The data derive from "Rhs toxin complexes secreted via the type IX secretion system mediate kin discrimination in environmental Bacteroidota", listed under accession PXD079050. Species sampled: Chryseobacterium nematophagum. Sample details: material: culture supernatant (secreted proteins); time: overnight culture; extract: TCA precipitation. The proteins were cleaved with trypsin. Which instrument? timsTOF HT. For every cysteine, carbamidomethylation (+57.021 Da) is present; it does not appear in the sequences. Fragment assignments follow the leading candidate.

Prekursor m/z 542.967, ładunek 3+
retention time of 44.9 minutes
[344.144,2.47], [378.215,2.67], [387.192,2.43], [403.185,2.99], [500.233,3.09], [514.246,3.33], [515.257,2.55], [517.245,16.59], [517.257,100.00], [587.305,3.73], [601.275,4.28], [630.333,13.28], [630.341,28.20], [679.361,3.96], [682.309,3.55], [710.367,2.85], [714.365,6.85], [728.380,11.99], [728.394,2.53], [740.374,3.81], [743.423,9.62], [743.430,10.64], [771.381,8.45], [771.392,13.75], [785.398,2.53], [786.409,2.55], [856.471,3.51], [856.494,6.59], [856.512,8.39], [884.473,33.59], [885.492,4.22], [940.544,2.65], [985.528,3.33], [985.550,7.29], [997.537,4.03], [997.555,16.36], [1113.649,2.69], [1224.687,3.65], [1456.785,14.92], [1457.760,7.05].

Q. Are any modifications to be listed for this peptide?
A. No, none.

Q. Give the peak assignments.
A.
517.257 y4
630.341 y5 +I
743.423 y6 +I
856.512 y7 +L
985.550 y8 +E
1113.649 y9 +K
679.361 y11^2 +DE
1456.785 y12 +V
514.246 b5
771.392 b7 +KE
884.473 b8 +L
997.555 b9 +I
500.233 y4-NH3
1224.687 y10-H2O
344.144 internal VDE

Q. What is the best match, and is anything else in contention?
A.
* GLVDEKELIIPNMR (99%)